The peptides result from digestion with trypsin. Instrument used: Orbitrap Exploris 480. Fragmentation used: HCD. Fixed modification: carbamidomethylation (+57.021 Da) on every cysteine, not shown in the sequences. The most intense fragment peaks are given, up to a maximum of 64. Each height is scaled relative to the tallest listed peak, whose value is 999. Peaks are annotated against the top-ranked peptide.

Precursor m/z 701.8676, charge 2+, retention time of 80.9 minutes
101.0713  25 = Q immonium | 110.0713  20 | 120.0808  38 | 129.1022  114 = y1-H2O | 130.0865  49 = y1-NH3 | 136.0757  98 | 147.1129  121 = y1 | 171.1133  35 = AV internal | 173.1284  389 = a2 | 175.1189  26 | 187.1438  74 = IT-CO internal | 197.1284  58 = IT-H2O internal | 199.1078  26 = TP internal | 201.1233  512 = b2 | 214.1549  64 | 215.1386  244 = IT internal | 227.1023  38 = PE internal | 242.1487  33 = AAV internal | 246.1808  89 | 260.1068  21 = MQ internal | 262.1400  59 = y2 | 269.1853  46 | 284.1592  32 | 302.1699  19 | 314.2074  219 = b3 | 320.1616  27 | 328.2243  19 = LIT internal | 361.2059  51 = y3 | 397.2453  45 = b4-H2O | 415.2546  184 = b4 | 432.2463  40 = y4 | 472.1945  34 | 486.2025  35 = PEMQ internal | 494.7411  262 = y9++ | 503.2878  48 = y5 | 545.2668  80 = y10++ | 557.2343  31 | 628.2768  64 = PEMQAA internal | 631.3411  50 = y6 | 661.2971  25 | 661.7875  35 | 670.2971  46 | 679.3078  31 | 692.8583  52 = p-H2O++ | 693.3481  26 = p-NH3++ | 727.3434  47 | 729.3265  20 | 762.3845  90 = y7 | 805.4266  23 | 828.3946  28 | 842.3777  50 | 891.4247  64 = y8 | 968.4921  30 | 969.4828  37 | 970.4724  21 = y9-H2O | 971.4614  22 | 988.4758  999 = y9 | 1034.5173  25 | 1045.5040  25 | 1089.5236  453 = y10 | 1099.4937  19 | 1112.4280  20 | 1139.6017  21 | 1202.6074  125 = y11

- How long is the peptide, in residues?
  Residues: 13.

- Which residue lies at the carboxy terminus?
  K (lysine).

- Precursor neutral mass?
  With 1.00728 as the proton mass, (m/z − 1.00728) × 2 = 1401.721 Da.

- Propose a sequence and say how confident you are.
  1. SLITPEMQAAVDK: 0.99